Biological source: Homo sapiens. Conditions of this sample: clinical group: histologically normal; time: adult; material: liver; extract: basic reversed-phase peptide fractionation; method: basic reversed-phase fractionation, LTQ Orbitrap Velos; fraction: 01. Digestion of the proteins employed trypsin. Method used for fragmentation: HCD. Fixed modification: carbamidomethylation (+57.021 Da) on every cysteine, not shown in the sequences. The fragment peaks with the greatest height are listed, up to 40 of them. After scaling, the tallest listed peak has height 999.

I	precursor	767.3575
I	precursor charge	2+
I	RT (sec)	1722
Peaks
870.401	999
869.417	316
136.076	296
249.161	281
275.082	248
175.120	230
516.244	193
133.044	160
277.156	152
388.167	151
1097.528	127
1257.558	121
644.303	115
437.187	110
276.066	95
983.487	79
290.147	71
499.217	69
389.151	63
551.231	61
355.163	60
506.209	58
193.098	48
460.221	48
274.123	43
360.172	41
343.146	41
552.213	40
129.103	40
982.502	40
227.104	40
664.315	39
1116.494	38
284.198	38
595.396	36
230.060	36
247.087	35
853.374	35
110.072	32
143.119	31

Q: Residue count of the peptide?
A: Number of residues: 12.

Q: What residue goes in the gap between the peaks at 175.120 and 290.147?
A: The residue matching the gap of 115.027 is aspartate (D), residue mass 115.027.

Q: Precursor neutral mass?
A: By the relation M = (m/z − 1.00728) × 2, M is 1532.700 Da.

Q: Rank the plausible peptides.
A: YLCNIPQ[+0.9840]QPEDR, probability 0.95

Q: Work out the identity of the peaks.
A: immonium C(cam) = 133.04; immonium Y = 136.08; y1 = 175.12; int. PQ[+0.9840] = 227.10; int. CN-CO = 247.09; a2 = 249.16; int. LC = 274.12; int. CN = 275.08; b2 = 277.16; y2 = 290.15; int. PQ[+0.9840]Q = 355.16; int. LCN = 388.17; b3 = 437.19; y4-NH3 = 499.22; y4 = 516.24; b4 = 551.23; y5 = 644.30; b5 = 664.32; y7-NH3 = 853.37; y7 = 870.40; y8 = 983.49; y9 = 1097.53; y10 = 1257.56